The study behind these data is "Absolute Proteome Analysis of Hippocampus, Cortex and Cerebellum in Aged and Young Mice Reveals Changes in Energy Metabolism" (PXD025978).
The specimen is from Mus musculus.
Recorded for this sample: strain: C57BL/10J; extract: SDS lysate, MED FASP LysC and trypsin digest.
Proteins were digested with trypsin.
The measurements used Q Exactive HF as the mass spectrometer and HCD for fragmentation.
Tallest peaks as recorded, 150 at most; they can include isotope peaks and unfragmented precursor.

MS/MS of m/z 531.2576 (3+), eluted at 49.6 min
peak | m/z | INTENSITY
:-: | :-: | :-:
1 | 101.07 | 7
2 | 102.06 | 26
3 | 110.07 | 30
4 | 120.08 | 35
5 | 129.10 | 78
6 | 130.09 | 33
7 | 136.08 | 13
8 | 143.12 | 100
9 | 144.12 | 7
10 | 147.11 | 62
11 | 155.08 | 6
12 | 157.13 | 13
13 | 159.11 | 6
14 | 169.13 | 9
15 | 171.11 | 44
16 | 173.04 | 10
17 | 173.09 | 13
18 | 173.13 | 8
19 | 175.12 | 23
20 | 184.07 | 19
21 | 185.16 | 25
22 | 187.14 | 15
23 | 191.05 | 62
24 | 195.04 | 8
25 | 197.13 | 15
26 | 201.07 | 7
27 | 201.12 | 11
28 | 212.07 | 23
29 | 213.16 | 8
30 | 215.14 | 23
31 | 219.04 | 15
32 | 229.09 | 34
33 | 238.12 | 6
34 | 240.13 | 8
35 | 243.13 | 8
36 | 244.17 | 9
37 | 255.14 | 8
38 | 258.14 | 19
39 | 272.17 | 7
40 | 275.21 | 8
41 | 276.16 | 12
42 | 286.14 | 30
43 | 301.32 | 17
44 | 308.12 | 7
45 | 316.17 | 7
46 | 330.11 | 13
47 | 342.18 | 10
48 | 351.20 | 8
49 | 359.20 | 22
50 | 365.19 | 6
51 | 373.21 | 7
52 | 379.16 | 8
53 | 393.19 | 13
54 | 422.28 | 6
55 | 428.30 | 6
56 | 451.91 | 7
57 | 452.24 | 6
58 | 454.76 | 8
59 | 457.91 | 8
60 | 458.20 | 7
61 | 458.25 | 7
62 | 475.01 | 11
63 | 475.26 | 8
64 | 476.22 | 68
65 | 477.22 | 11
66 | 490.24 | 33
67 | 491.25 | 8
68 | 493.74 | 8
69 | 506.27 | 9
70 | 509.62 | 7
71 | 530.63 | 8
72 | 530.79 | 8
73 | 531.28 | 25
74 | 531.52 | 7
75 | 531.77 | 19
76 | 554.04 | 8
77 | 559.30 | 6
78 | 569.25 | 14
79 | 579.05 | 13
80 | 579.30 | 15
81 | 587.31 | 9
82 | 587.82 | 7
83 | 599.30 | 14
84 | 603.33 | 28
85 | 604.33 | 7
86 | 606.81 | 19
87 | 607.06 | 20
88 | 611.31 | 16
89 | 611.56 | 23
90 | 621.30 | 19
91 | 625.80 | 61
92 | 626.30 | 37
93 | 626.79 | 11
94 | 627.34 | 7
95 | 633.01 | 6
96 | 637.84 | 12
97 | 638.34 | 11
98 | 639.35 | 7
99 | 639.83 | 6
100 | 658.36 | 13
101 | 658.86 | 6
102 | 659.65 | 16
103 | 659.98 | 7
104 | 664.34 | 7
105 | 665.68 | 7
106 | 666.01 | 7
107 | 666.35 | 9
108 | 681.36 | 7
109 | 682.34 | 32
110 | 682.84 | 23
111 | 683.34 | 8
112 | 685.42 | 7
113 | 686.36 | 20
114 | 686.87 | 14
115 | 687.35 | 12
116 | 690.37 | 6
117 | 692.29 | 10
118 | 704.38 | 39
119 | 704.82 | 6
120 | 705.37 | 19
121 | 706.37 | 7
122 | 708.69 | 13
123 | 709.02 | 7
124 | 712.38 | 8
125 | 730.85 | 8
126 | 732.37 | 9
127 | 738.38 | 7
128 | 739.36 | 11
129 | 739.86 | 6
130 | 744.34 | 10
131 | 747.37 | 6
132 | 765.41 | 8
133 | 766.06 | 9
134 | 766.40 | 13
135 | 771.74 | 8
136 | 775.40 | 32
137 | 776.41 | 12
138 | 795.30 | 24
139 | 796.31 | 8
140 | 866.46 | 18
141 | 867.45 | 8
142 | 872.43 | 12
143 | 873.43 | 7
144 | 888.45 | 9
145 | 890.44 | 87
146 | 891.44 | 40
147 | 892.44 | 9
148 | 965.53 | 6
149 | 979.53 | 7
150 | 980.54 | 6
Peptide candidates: {"NNIIRSVCSEPCEK": 0.99}
Chemical formula: C64H110N20O23S2 | Calculated monoisotopic mass: 1590.7494 Da | Error: +1.0 ppm | Matched intensity: 28% | Cleavages seen: 10 of 13 | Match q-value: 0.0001 | Protein match: Metabotropic glutamate receptor 5 (Grm5, Q3UVX5) | Taxon: Mus musculus | Precursor neutral mass: 1590.751 Da
Peak annotations: 102.06 [Imm-E]; 129.10 [y1-18]; 130.09 [y1-17]; 147.11 [y1]; 212.07 [b2-17]; 229.09 [b2]; 258.14 [y2-18]; 276.16 [y2]; 330.11 [int. EPC]; 342.18 [b3]; 379.16 [y3]; 458.20 [y4-18]; 476.22 [y4]; 477.22 [y4 iso1]; 569.25 [y10(2+)]; 625.80 [y11(2+)]; 626.30 [y11(2+) iso1]; 626.79 [y11(2+) iso2]; 681.36 [b6-17]; 682.34 [y12(2+)]; 682.84 [y12(2+) iso1]; 683.34 [y12(2+) iso2]; 692.29 [y6]; 730.85 [y13-17(2+)]; 739.36 [y13(2+)]; 739.86 [y13(2+) iso1]; 795.30 [y7]
Probably co-isolated: AVDATLMSPR (2+), giving 171.11 [b2]; 175.12 [y1]; 272.17 [y2]; 286.14 [b3]; 359.20 [y3]; 490.24 [y4]; 603.33 [y5]; 704.38 [y6]; 890.44 [y8]